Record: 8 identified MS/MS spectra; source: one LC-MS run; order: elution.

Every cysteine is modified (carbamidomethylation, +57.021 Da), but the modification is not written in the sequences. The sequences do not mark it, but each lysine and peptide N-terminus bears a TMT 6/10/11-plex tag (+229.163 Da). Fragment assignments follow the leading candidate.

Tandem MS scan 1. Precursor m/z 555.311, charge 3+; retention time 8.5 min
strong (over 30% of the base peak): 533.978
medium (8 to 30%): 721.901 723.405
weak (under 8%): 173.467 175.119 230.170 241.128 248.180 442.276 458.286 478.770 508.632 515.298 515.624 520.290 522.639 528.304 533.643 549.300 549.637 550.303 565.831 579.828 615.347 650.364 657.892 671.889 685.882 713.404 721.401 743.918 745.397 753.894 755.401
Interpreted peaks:
  175.119 y1 +R
  458.286 b4++
  579.828 b6++ +NE
  615.347 b7++ +A
  671.889 b8++ +I
  442.276 y4-CH4SO
  533.978 p-CH4SO+++
  549.637 p-NH3+++
  230.170 cleaved tag
What it could be:
1) AQKENEAIM(ox)R [0.90]
Chemical formula: C64[13C]8H124N18[15N]2O22S
Intensity explained: 62%
Bonds covered: 5 of 9
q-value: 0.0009

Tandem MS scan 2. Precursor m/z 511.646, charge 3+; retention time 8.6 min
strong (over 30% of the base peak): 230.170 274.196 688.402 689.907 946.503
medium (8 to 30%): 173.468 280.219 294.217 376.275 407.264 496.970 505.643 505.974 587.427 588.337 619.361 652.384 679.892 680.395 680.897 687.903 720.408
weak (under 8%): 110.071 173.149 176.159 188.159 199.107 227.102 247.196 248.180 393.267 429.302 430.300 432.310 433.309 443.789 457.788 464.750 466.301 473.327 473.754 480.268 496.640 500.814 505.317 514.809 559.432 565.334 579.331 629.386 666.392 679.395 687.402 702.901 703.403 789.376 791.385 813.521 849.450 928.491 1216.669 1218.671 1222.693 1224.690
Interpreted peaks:
  376.275 y1 +K
  505.317 y2 +E
  619.361 y3 +N
  720.408 y4 +T
  849.450 y5 +E
  946.503 y6 +P
  473.754 y6++
  587.427 b1 +K
  294.217 b1++
  813.521 b3 +PE
  407.264 b3++
  457.788 b4++ +T
  514.809 b5++ +N
  579.331 b6++ +E
  928.491 y6-H2O
  464.750 y6-H2O++
  559.432 a1
  505.643 p-H2O+++
  505.974 p-NH3+++
  230.170 cleaved tag
What it could be:
1) KPETNEK [0.99]
Chemical formula: C59[13C]12H120N13[15N]3O20
Intensity explained: 35%
Bonds covered: 6 of 6
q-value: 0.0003

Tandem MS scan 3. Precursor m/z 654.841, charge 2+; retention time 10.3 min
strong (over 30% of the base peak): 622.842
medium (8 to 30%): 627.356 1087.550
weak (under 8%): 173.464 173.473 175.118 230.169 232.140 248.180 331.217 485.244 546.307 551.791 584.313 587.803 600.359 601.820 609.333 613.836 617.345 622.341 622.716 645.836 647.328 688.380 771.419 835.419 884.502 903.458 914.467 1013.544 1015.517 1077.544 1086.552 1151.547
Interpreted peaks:
  175.118 y1 +R
  232.140 y2 +G
  331.217 b1 +T
  546.307 b3 +SQ
  617.345 b4 +A
  688.380 b5 +A
  835.419 b6 +M(ox)
  1077.544 b8 +LE
  914.467 y9-CH4SO
  771.419 b6-CH4SO
  884.502 b7-CH4SO
  1013.544 b8-CH4SO
  622.842 p-CH4SO++
  645.836 p-H2O++
  230.169 cleaved tag
What it could be:
1) TSQAAM(ox)LEGR [0.90]
Chemical formula: C50[13C]4H94N15[15N]O19S
Intensity explained: 69%
Bonds covered: 7 of 9
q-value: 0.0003

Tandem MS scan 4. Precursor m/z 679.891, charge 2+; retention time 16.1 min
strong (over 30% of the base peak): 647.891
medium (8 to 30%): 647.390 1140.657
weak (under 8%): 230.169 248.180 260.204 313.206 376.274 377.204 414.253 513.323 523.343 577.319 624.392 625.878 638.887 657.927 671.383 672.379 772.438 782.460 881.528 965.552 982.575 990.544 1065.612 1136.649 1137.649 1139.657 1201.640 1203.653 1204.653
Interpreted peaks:
  376.274 y1 +K
  523.343 y2 +F
  624.392 y3 +T
  782.460 y5 +GT
  881.528 y6 +V
  982.575 y7 +T
  377.204 b1 +M(ox)
  577.319 b3 +TV
  965.552 y7-NH3
  414.253 b2-CH4SO
  513.323 b3-CH4SO
  772.438 b6-CH4SO
  647.891 p-CH4SO++
  671.383 p-NH3++
  230.169 cleaved tag
What it could be:
1) M(ox)TVGTTFK [0.90]
Chemical formula: C55[13C]8H105N11[15N]2O17S
Intensity explained: 72%
Bonds covered: 6 of 7
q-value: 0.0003

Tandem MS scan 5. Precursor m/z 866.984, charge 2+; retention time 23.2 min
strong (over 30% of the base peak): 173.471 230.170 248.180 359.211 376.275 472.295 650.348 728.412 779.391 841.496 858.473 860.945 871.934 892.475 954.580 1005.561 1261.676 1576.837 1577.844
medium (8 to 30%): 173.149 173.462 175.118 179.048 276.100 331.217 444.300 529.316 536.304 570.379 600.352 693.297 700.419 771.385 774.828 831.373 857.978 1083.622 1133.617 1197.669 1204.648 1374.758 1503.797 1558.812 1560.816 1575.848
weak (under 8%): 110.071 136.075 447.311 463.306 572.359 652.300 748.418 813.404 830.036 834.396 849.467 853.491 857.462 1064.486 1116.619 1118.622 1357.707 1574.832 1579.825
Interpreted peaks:
  376.275 y1 +K
  536.304 y2 +C
  650.348 y3 +N
  779.391 y4 +E
  892.475 y5 +I
  1005.561 y6 +L
  1133.617 y7 +Q
  1204.648 y8 +A
  1261.676 y9 +G
  1374.758 y10 +L
  359.211 b1 +E
  472.295 b2 +L
  529.316 b3 +G
  600.352 b4 +A
  728.412 b5 +Q
  841.496 b6 +L
  954.580 b7 +I
  1083.622 b8 +E
  1197.669 b9 +N
  1357.707 b10 +C
  331.217 a1
  444.300 a2
  572.359 a4
  700.419 a5
  857.978 p-H2O++
  858.473 p-NH3++
  230.170 cleaved tag
What it could be:
1) ELGAQLIENCK [0.99]
Chemical formula: C69[13C]8H131N17[15N]2O23S
Intensity explained: 61%
Bonds covered: 10 of 10
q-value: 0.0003

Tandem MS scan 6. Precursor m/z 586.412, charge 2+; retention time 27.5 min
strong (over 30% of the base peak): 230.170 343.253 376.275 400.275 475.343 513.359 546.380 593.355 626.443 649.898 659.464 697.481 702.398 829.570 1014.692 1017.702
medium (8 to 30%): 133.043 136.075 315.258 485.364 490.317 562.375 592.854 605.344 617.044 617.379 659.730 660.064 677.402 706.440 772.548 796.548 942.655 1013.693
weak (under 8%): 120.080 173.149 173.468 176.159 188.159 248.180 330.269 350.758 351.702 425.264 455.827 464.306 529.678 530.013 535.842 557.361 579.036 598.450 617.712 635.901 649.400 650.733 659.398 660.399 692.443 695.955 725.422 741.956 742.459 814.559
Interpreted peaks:
  376.275 y1 +K
  475.343 y2 +V
  546.380 y3 +A
  659.464 y4 +L
  772.548 y5 +I
  829.570 y6 +G
  343.253 b1 +L
  400.275 b2 +G
  513.359 b3 +I
  626.443 b4 +L
  697.481 b5 +A
  796.548 b6 +V
  315.258 a1
  485.364 a3
  598.450 a4
  230.170 cleaved tag
What it could be:
1) LGILAVK [0.99]
Chemical formula: C50[13C]8H104N10[15N]2O12
Intensity explained: 49%
Bonds covered: 6 of 6
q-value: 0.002

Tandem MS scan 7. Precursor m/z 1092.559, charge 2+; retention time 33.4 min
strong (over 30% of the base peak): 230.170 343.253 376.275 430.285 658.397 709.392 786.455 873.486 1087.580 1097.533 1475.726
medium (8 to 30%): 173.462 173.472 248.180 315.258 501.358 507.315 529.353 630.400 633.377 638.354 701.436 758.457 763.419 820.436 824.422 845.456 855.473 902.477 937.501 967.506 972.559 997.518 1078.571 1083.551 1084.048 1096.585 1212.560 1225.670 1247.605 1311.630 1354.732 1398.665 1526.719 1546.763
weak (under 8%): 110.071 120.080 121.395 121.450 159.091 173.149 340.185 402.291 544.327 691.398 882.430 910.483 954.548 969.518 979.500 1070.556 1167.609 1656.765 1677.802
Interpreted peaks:
  376.275 y1 +K
  507.315 y2 +M
  638.354 y3 +M
  709.392 y4 +A
  824.422 y5 +D
  937.501 y6 +L
  1097.533 y7 +C
  1212.560 y8 +D
  1311.630 y9 +V
  1398.665 y10 +S
  1526.719 y11 +Q
  343.253 b1 +L
  430.285 b2 +S
  529.353 b3 +V
  658.397 b4 +E
  786.455 b5 +Q
  873.486 b6 +S
  972.559 b7 +V
  1087.580 b8 +D
  1247.605 b9 +C
  1475.726 b11 +LD
  1546.763 b12 +A
  1677.802 b13 +M
  855.473 b6-H2O
  954.548 b7-H2O
  1070.556 b8-NH3
  315.258 a1
  402.291 a2
  501.358 a3
  630.400 a4
  758.457 a5
  1083.551 p-H2O++
  1084.048 p-NH3++
  230.170 cleaved tag
What it could be:
1) LSVEQSVDCLDAMMK [0.99]
Chemical formula: C86[13C]8H160N20[15N]2O30S3
Intensity explained: 72%
Bonds covered: 14 of 14
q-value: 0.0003

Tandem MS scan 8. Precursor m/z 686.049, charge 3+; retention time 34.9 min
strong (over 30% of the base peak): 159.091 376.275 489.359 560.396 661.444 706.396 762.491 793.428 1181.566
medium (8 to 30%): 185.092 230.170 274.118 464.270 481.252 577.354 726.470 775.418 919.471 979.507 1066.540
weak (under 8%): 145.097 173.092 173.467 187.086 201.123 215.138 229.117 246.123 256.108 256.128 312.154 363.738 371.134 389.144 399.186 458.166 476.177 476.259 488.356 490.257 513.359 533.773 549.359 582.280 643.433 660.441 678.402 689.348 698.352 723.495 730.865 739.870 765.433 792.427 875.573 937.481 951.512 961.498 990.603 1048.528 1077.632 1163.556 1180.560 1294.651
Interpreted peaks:
  376.275 y1 +K
  489.359 y2 +L
  560.396 y3 +A
  661.444 y4 +T
  762.491 y5 +T
  875.573 y6 +L
  990.603 y7 +D
  1077.632 y8 +S
  464.270 b2 +SF
  577.354 b3 +I
  706.396 b4 +E
  793.428 b5 +S
  979.507 b6 +W
  1066.540 b7 +S
  1181.566 b8 +D
  1294.651 b9 +L
  643.433 y4-H2O
  775.418 b5-H2O
  961.498 b6-H2O
  1048.528 b7-H2O
  1163.556 b8-H2O
  549.359 a3
  678.402 a4
  765.433 a5
  951.512 a6
  145.097 internal-TA-CO
  173.092 internal-TA
  201.123 internal-DL-CO
  215.138 internal-LT
  229.117 internal-DL
  246.123 internal-SW-CO
  256.108 internal-SW-H2O
  274.118 internal-SW
  371.134 internal-WSD-H2O
  389.144 internal-WSD
  476.177 internal-SWSD
  159.091 immonium W
  230.170 cleaved tag
What it could be:
1) SFIESWSDLTTALK [0.99]
Chemical formula: C89[13C]8H152N18[15N]2O28
Intensity explained: 86%
Bonds covered: 12 of 13
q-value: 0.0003

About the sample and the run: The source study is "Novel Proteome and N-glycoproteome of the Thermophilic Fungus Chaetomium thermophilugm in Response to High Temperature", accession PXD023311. Derived from Thermochaetoides thermophila. The sample: strain: CGMCC 3.17990; material: mycelium; medium: CCM medium; time: 3 days growth; temperature: 30, 50 and 55 °C mixed in one TMT set; fraction: 17. Proteolysis: trypsin. Recorded with HCD fragmentation (instrument: Q Exactive Plus).